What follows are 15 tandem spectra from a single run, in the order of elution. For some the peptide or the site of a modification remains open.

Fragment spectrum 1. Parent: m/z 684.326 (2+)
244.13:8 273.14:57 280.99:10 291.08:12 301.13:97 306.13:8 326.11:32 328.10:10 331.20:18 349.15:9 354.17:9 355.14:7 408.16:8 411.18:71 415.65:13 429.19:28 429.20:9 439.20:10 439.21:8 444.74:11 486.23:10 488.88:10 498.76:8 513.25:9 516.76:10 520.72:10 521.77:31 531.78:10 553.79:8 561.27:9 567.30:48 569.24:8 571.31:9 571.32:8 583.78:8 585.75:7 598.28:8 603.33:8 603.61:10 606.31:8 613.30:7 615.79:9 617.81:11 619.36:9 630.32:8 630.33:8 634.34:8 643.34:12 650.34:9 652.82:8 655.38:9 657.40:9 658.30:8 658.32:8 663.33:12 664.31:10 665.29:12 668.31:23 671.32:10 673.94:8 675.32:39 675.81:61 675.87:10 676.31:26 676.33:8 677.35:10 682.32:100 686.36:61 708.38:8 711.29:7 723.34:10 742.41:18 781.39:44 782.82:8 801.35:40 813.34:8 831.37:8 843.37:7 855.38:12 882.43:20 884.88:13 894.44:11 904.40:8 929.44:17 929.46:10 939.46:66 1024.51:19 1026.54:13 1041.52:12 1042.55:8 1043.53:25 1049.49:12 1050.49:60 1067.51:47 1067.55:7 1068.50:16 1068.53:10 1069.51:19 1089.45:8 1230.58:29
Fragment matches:
y2 +C(+47.98)R: 326.11
y3 +L: 439.20
y4 +K: 567.30
y5 +D: 682.32
y6 +V: 781.39
y7 +T: 882.43
y8 +G: 939.46
y9 +Q: 1067.51
y10 +Y: 1230.58
y10^2+: 615.79
b2 +HY: 301.13
b3 +Q: 429.19
b7: 801.35
b8 +K: 929.44
b9 +L: 1042.55
b9^2+: 521.77
y5-H2O: 664.31
y5-NH3: 665.29
y9-H2O: 1049.49
y9-NH3: 1050.49
b3-H2O: 411.18
b5-H2O: 569.24
b6-H2O: 668.31
b9-H2O: 1024.51
b9-NH3^2+: 513.25
a2: 273.14
parent-H2O^2+: 675.32
parent-NH3^2+: 675.81
int DK: 244.13
int YQG: 349.15
Top candidate: HYQGTVDKLC(+47.98)R, 0.90
Share of listed intensity explained: 57%
Species: Homo sapiens

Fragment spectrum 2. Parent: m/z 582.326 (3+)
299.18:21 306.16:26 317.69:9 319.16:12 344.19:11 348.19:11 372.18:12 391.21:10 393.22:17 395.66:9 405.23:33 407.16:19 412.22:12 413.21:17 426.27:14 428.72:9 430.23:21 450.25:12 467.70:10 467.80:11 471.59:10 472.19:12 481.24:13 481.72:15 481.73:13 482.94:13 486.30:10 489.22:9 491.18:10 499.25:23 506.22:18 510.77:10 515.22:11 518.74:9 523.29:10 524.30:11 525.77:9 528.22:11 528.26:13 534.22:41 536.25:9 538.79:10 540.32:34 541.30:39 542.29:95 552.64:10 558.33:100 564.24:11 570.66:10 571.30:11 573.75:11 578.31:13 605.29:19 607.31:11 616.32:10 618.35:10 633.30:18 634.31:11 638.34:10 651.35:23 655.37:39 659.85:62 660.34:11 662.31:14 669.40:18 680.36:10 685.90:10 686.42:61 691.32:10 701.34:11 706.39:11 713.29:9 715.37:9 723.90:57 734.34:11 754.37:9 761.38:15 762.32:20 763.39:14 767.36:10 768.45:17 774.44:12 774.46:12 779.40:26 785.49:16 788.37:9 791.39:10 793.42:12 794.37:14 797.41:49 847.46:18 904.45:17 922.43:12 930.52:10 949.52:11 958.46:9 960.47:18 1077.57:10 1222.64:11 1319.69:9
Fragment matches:
y3 +SNK: 348.19
y5 +PL: 558.33
y6 +K: 686.42
y7 +V: 785.49
y12^2+: 659.85
y13^2+ +K: 723.90
b3 +AQV: 299.18
b8: 797.41
b9 +Y: 960.47
y5-H2O: 540.32
y5-NH3: 541.30
y6-NH3: 669.40
y7-NH3: 768.45
y12-NH3^2+: 651.35
b8-H2O: 779.40
int PLSN: 412.22
int KPLS: 426.27
int PDGTY: 534.22
Top candidate: AQVKPDGTYVKPLSNK, 0.90
Share of listed intensity explained: 35%
Species: Homo sapiens

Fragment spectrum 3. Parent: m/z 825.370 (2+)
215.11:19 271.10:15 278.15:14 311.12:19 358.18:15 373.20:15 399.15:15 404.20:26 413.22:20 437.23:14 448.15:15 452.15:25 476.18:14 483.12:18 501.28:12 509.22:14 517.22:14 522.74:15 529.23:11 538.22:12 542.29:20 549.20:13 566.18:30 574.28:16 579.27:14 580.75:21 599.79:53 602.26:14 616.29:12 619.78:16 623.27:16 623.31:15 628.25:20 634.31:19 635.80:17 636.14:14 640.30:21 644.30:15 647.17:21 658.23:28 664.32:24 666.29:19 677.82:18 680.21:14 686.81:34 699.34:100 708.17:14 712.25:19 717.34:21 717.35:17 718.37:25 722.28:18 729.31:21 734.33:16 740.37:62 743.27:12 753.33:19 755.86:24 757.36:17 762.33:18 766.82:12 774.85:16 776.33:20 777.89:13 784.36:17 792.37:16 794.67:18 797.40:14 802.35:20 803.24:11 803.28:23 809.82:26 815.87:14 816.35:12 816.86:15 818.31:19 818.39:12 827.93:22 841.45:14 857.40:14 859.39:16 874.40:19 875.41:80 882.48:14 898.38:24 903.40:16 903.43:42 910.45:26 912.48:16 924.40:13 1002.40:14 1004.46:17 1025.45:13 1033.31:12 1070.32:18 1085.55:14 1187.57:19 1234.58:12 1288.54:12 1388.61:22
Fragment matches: nothing assigned
Top candidate: not identified

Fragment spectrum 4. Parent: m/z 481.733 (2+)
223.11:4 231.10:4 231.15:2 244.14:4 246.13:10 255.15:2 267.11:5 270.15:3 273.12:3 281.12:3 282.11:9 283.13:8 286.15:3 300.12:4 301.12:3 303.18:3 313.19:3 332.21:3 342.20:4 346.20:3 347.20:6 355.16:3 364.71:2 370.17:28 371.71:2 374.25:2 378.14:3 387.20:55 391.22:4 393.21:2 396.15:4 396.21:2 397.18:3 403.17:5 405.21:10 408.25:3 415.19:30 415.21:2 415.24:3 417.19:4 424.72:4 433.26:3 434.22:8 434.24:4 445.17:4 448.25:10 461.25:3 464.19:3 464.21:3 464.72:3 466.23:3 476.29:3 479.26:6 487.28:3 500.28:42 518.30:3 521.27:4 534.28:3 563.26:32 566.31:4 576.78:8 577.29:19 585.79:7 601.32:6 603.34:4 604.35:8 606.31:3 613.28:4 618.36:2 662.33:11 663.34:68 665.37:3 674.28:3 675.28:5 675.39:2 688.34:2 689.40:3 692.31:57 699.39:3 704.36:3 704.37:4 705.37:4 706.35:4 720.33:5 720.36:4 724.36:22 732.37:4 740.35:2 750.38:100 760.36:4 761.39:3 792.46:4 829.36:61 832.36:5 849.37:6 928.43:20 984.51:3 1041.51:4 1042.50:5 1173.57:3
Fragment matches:
y3 +PDR: 387.20
y4 +I: 500.28
y5 +Y: 663.34
y6 +S: 750.38
b3 +DPS: 300.12
y2-NH3: 273.12
y3-NH3: 370.17
y6-H2O: 732.37
y7-H2O^2+: 415.21
b3-H2O: 282.11
b4-H2O: 445.17
Top candidate: DPSYIPDR, 0.98
Share of listed intensity explained: 36%
Species: Homo sapiens

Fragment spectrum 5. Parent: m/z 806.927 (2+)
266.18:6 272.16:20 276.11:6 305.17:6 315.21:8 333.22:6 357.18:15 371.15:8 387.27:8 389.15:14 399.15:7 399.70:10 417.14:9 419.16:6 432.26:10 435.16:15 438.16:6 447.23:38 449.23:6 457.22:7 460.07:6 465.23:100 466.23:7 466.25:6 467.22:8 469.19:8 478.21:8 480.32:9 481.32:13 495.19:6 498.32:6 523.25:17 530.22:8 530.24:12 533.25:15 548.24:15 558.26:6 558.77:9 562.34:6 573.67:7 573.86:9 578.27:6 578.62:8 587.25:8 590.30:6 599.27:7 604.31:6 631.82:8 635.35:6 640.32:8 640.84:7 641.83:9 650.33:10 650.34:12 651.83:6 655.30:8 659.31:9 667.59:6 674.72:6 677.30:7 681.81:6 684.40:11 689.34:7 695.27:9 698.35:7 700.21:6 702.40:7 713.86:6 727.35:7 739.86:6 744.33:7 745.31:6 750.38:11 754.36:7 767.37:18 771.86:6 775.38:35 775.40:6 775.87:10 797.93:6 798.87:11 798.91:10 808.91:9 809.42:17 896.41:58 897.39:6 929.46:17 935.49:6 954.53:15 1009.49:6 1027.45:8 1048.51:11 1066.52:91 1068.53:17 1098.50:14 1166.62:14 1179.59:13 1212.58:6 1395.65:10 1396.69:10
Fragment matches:
y4: 447.23
y6 +PD: 659.31
y9 +GGR: 929.46
y9^2+: 465.23
y11^2+ +AD: 558.26
y13^2+ +AL: 650.33
y15^2+ +TV: 750.38
b5: 498.32
b7 +AD: 684.40
b10 +GGR: 954.53
b12 +PD: 1166.62
b13^2+ +N: 640.84
y10-NH3: 1027.45
y11-NH3: 1098.50
b5-H2O: 480.32
b13-H2O^2+: 631.82
parent-H2O^2+: 797.93
int TVA: 272.16
int LADG: 357.18
Top candidate: ITVALADGGRPDNTGR, 0.80 / something else, 0.20

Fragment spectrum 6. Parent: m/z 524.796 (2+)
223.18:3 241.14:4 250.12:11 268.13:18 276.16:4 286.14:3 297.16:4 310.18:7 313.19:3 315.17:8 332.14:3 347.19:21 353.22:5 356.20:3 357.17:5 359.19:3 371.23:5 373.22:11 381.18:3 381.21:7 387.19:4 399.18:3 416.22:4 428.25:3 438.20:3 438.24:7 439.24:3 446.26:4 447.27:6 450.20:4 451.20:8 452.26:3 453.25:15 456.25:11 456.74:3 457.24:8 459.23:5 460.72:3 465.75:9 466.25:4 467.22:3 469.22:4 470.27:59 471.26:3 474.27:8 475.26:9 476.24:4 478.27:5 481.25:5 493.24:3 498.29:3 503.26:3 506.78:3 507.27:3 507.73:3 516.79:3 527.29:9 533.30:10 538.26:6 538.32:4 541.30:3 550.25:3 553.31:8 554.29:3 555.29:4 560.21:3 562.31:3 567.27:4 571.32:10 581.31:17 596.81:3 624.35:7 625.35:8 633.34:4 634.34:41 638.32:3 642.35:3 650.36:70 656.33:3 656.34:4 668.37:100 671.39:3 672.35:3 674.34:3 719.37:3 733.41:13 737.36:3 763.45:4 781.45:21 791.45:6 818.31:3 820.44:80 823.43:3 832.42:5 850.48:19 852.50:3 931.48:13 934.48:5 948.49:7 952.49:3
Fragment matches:
y3 +PTR: 373.22
y4 +P: 470.27
y5 +T: 571.32
y6 +P: 668.37
y7 +L: 781.45
y8 +S(-18.01): 850.48
y9^2+ +P: 474.27
b3 +TPS(-18.01): 268.13
b4 +L: 381.21
b5 +P: 478.27
y3-NH3: 356.20
y4-H2O: 452.26
y4-NH3: 453.25
y5-H2O: 553.31
y5-NH3: 554.29
y6-H2O: 650.36
y7-H2O: 763.45
y9-NH3^2+: 465.75
b3-H2O: 250.12
a4: 353.22
Top candidate: TPS(-18.01)LPTPPTR, 0.80 / TPSLPT(-18.01)PPTR, 0.10 / something else, 0.10
Species: Homo sapiens

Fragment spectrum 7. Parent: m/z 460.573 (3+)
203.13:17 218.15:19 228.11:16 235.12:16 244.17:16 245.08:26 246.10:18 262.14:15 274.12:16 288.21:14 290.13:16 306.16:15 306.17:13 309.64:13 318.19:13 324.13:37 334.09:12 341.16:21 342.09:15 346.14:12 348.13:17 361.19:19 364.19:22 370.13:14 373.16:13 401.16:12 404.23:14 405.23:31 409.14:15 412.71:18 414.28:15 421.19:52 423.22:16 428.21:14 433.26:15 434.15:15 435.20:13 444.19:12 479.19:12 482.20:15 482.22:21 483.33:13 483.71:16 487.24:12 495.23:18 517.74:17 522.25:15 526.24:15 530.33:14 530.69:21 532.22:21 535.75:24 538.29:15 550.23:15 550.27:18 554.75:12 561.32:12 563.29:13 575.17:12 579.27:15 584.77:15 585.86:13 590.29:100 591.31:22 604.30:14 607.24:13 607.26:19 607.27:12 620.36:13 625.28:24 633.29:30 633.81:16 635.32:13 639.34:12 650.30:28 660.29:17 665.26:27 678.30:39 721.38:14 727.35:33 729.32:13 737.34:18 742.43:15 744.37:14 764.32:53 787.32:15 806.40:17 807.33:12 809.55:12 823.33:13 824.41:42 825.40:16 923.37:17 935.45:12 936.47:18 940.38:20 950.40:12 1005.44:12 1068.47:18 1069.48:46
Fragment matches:
y2 +AK: 218.15
y3 +W: 404.23
y5 +AD: 590.29
y6 +H: 727.35
y6^2+: 364.19
y7 +P: 824.41
y7^2+: 412.71
y9 +DE: 1068.47
y11^2+ +VV: 633.81
y7-H2O: 806.40
y8-H2O: 935.45
y9-NH3^2+: 526.24
b5-H2O: 538.29
Top candidate: LVVDEPHADWAK, 0.99
Share of listed intensity explained: 18%
Species: Homo sapiens

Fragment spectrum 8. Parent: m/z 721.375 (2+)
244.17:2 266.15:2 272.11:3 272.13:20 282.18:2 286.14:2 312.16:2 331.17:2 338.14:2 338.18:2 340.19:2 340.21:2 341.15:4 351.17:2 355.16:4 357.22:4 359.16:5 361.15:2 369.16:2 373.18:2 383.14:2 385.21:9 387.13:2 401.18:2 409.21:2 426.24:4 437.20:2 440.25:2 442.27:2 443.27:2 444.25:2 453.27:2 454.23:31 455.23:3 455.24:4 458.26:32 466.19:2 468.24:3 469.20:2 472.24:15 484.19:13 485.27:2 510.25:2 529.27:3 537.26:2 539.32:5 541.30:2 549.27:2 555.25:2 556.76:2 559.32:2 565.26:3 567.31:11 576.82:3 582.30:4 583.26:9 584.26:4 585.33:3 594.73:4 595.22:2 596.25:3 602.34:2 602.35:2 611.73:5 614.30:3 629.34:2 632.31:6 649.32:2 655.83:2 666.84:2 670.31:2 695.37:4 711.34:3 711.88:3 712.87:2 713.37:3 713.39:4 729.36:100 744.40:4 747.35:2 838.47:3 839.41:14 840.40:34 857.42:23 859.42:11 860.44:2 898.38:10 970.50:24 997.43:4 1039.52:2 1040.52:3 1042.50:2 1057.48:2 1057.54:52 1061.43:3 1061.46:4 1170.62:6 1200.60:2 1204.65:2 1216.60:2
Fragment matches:
y4: 458.26
y5 +C(+71.04): 632.31
y6 +P: 729.36
y7 +Q: 857.42
y8 +I: 970.50
y9 +S: 1057.54
y9^2+: 529.27
y10 +I: 1170.62
b3 +GDV: 272.13
b4 +I: 385.21
b5 +S: 472.24
b6 +I: 585.33
b7 +Q: 713.39
y4-H2O: 440.25
y5-H2O: 614.30
y7-H2O: 839.41
y7-NH3: 840.40
y9-H2O: 1039.52
y9-NH3: 1040.52
b5-H2O: 454.23
b6-H2O: 567.31
b7-H2O: 695.37
a4: 357.22
a5: 444.25
int PC(+71.04): 272.11
int C(+71.04)PD: 387.13
int SIQP: 426.24
int ISIQ: 442.27
int PC(+71.04)PD: 484.19
int PC(+71.04)PDV: 583.26
Top candidate: GDVISIQPC(+71.04)PDVK, 0.99
Share of listed intensity explained: 69%
Species: Homo sapiens

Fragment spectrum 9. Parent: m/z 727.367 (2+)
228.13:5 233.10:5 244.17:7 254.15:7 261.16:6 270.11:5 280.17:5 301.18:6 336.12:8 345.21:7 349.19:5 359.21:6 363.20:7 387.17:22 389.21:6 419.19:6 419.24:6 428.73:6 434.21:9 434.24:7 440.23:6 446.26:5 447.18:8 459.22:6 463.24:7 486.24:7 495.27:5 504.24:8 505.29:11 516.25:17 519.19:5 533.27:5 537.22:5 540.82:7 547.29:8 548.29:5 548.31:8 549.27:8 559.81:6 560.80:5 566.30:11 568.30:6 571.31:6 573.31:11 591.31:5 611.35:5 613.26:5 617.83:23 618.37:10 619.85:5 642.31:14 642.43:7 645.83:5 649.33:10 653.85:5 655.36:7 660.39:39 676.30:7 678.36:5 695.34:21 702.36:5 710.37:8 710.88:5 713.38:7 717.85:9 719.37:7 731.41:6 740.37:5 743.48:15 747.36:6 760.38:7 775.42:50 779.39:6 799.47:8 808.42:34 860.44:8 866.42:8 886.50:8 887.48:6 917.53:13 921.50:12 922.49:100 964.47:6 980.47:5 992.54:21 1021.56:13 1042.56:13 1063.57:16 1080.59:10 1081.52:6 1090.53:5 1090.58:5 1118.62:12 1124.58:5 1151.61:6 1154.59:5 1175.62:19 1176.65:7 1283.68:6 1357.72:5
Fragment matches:
y3 +TPK: 345.21
y4 +T: 446.26
y6 +LT: 660.39
y7 +D: 775.42
y8 +F: 922.49
y9 +V: 1021.56
y10 +P: 1118.62
y10^2+: 559.81
y11 +G: 1175.62
y12^2+ +D: 645.83
b3 +YDG: 336.12
int GPV: 254.15
int DGP: 270.11
int PVFD: 459.22
Top candidate: YDGPVFDLTTTPK, 0.99
Share of listed intensity explained: 29%
Species: Homo sapiens

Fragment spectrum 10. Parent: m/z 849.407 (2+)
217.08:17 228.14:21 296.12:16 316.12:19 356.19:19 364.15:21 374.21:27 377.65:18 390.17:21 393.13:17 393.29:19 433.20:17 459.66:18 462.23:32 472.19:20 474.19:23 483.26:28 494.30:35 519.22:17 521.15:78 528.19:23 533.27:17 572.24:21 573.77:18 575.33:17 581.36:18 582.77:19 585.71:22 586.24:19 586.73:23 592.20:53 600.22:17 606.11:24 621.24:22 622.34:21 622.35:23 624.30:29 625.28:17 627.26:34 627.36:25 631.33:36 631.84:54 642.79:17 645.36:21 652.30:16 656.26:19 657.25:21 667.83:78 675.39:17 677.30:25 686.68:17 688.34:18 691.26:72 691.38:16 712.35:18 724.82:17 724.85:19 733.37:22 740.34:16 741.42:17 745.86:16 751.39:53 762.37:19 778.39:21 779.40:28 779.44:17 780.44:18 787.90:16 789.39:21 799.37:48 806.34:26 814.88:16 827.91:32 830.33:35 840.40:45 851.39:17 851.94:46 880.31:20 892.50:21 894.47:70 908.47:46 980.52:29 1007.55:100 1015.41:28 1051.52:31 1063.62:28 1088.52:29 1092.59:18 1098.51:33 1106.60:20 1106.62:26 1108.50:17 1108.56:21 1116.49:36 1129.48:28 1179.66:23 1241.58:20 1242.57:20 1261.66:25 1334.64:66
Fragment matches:
y4: 494.30
y6 +GA: 622.35
y7 +R(+0.98): 779.44
y8 +D: 894.47
y9 +L: 1007.55
y10 +V: 1106.62
b4: 521.15
b5 +A: 592.20
b6 +V: 691.26
b5-CH4SO: 528.19
b6-CH4SO: 627.26
b7-CH4SO: 740.34
parent-H2O^2+: 840.40
Top candidate: M(+15.99)EDEAVLDR(+0.98)GASFLK, 0.90
Share of listed intensity explained: 22%
Species: Homo sapiens

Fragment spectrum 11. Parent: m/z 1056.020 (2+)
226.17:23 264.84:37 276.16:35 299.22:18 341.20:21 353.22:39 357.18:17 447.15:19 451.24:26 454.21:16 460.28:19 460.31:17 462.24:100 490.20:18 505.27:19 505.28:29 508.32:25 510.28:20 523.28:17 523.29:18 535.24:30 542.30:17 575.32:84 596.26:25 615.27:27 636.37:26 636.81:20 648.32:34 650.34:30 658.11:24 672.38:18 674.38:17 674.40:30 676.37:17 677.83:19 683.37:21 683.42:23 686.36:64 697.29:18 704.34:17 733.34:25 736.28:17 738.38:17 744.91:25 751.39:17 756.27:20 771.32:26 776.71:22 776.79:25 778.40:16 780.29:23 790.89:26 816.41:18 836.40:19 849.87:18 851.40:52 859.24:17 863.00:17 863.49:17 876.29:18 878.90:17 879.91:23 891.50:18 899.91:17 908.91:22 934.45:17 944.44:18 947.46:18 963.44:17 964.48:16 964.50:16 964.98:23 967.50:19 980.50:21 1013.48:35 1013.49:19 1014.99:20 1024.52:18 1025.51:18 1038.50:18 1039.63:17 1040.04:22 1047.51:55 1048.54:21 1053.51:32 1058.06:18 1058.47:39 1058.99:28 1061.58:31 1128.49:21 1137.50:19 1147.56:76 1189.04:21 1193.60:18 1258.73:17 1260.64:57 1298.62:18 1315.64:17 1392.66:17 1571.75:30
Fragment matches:
y2 +EK: 276.16
y3 +W: 462.24
y4 +L: 575.32
y5 +V: 674.38
y9: 1147.56
y10 +L: 1260.64
b8: 851.40
b9 +L: 964.48
b11 +TQ: 1193.60
parent-NH3^2+: 1047.51
Top candidate: (+27.99)-AVIGSTYMLTQDEVLWEK, 0.30 / AVIGS(+27.99)TYMLTQDEVLWEK, 0.05 / something else, 0.65

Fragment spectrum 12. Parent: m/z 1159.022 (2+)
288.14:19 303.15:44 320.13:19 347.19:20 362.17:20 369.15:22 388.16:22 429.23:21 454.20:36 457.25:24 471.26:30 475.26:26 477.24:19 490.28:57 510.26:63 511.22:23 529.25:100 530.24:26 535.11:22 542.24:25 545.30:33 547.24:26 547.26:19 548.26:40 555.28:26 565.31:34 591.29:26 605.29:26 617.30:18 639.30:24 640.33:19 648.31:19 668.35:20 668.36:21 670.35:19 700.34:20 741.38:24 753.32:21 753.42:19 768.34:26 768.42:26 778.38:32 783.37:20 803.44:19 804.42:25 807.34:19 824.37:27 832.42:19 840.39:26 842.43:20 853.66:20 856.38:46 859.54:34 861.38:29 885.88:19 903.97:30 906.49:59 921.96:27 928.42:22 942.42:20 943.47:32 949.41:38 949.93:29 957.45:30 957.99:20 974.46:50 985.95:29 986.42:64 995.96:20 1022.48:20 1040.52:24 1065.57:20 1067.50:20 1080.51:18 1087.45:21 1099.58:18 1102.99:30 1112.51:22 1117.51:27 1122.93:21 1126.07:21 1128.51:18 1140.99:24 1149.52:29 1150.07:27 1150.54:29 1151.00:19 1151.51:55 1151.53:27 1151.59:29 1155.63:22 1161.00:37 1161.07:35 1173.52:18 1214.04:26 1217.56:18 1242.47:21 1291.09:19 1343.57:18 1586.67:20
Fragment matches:
y4: 510.26
y5 +E: 639.30
y6 +E: 768.34
y8 +MS: 986.42
y11 +DEL: 1343.57
y16^2+: 942.42
b5: 547.26
b5-H2O: 529.25
parent-H2O^2+: 1149.52
b5 iso1: 548.26
Top candidate: MTLSNPSELDELMSEEAYEK isolated at M+1, 0.50 / something else, 0.50

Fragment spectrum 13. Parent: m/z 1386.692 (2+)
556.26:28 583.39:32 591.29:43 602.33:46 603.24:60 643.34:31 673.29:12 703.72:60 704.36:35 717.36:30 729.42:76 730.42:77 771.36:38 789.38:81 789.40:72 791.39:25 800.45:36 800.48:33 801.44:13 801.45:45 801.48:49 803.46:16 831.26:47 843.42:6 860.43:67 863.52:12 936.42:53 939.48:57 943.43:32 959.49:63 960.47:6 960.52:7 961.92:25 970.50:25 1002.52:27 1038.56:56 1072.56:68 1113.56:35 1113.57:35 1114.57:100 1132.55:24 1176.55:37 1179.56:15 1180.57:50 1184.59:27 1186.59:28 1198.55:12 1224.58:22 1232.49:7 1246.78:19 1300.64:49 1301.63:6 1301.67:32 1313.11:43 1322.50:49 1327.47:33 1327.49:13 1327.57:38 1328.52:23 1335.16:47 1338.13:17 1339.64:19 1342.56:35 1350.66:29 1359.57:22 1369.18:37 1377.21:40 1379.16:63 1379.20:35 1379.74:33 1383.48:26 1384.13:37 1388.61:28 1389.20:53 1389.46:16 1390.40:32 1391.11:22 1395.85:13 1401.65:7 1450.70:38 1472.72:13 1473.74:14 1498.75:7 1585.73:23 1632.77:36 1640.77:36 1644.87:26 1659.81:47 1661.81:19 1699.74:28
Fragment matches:
y7: 729.42
y8 +A: 800.45
y11 +PSE: 1113.57
y15: 1498.75
b8: 789.38
b9 +A: 860.43
b10 +V: 959.49
b11 +I: 1072.56
b12 +N: 1186.59
b15 +SAQ: 1472.72
b8-H2O: 771.36
b17-H2O: 1640.77
parent-H2O^2+: 1377.21
y7 iso1: 730.42
y8 iso1: 801.45
y11 iso1: 1114.57
Top candidate: GDGPYSLVAVINSAQDAPSEAPTEVGVK isolated at M+1, 0.40 / GDGPYSLVAVIN(+0.98)SAQDAPSEAPTEVGVK, 0.30 / GDGPYSLVAVINSAQ(+0.98)DAPSEAPTEVGVK, 0.10 / something else, 0.20

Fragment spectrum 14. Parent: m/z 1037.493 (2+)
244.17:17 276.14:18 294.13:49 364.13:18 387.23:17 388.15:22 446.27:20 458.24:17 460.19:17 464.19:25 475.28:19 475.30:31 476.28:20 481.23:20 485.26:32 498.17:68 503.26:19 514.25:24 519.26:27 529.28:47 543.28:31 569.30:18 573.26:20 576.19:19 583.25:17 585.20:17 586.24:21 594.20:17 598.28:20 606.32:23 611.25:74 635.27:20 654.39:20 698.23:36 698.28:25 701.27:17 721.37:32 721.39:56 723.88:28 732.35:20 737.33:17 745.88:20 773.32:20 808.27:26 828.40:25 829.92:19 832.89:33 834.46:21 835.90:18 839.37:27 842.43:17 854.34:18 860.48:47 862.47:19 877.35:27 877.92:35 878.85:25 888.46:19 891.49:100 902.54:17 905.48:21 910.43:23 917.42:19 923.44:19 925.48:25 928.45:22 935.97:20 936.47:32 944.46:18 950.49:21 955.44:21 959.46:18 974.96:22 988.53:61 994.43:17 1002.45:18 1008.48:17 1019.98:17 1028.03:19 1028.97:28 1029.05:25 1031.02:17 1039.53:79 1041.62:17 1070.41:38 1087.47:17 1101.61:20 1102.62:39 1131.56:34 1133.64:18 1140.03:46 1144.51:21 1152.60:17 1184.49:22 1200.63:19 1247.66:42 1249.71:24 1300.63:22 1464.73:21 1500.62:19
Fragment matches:
y4: 446.27
y7 +SST: 721.39
y8 +I: 834.46
y9 +G: 891.49
y13: 1247.66
b5: 498.17
b6 +L: 611.25
b7 +S: 698.28
b11: 1070.41
a6: 583.25
parent-NH3^2+: 1028.97
Top candidate: AGAFC(+47.98)LSEDAGLGISSTASLR, 0.35 / something else, 0.65

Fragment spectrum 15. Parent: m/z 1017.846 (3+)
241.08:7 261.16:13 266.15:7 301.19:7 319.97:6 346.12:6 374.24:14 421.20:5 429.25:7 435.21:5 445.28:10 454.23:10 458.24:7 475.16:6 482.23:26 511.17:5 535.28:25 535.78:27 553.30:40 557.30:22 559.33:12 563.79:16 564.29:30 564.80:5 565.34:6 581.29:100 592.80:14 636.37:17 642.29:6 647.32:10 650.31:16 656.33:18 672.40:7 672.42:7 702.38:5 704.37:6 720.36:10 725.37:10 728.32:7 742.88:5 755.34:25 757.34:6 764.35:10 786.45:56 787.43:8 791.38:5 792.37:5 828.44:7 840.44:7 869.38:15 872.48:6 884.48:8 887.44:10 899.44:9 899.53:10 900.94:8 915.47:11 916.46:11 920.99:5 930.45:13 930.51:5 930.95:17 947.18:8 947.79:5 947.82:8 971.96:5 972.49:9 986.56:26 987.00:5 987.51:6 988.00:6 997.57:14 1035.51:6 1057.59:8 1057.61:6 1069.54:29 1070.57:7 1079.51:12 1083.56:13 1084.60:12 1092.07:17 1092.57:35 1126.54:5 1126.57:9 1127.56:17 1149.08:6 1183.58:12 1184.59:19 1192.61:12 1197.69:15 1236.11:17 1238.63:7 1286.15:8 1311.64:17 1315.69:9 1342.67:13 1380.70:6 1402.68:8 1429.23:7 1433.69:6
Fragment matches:
y3 +GPK: 301.19
y4 +Q: 429.25
y6 +GA: 557.30
y7 +F: 704.37
y10 +PGG: 915.47
y10^2+: 458.24
y11 +G: 972.49
y12 +P: 1069.54
y12^2+: 535.28
y13 +G: 1126.57
y13^2+: 563.79
y14 +G: 1183.58
y16 +GA: 1311.64
y16^2+: 656.33
y17^2+ +Q: 720.36
y21^2+: 930.45
y22^2+ +I: 987.00
y24^2+ +PI: 1092.07
y25^2+ +N: 1149.08
y26^2+ +C(+71.04): 1236.11
b4: 482.23
b5 +V: 581.29
b6 +C(+71.04): 755.34
b7 +N: 869.38
b9 +PI: 1079.51
b10 +I: 1192.61
y24-NH3^2+: 1083.56
a4: 454.23
a5: 553.30
y12^2+ iso1: 535.78
y10 iso1: 916.46
y21^2+ iso1: 930.95
y24^2+ iso1: 1092.57
Top candidate: (-18.01)-ELEQVC(+71.04)NPIISGLYQGAGGPGPGGFGAQGPK, 0.70 / something else, 0.30

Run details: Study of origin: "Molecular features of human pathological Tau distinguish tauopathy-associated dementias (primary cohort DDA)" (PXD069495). Sample species: Homo sapiens. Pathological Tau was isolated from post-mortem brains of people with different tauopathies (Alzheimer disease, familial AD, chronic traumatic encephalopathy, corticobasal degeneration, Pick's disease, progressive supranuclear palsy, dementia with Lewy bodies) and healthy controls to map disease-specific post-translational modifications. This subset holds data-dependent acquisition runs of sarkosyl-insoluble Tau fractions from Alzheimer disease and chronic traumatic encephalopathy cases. The sample: material: cerebral cortex; clinical group: Alzheimer disease; extract: sarkosyl-insoluble fraction. The proteins had been digested by trypsin. MS/MS acquired on timsTOF Pro.